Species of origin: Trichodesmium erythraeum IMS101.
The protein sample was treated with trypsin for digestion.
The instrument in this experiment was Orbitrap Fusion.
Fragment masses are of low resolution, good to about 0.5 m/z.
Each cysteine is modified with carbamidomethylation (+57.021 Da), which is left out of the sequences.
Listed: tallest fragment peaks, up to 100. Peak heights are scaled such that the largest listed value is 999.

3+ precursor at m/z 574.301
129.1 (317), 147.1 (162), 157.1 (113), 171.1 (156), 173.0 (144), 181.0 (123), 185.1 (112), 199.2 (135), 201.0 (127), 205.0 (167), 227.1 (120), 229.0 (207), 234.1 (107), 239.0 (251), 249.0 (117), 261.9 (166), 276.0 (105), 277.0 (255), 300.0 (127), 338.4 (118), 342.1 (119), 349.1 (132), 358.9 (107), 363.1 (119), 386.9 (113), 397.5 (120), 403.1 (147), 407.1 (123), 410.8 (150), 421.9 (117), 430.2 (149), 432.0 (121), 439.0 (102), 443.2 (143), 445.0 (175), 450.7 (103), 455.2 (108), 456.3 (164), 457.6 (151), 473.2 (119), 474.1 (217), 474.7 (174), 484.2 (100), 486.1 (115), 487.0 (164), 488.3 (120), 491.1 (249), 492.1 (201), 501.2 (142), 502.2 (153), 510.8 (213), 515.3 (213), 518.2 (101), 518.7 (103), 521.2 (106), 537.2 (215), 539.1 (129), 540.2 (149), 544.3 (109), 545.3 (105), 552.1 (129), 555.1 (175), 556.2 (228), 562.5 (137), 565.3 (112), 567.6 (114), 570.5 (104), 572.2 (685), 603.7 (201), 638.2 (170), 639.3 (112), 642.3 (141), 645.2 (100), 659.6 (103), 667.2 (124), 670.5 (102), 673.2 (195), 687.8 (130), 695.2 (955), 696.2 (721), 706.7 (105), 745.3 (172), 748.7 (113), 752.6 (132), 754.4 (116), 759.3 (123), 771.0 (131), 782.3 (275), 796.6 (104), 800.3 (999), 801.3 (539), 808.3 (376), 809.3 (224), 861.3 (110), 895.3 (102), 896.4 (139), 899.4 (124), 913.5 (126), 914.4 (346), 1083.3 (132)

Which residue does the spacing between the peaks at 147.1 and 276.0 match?
Difference 128.9, in line with glutamate (E) (residue mass 129.0).

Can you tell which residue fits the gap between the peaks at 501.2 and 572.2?
The gap is 71.0, which matches alanine (A), residue mass 71.0.

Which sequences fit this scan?
HTVYALDLLGFGASEK
Certainty: firm, 99%

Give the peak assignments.
147.1: y1, 276.0: y2, 363.1: y3, 491.1: y5, 638.2: y6, 695.2: y7, 808.3: y8, 518.7: y10²⁺, 239.0: b2, 501.2: b4, 572.2: b5, 800.3: b7, 129.1: y1-H2O, 474.1: y5-NH3, 473.2: y5-H2O or a4, 801.3: b7 isotope, 809.3: y8 isotope

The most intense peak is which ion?
That peak, m/z 800.3, is b7: the first 7 residues (HTVYALD), charge 1+.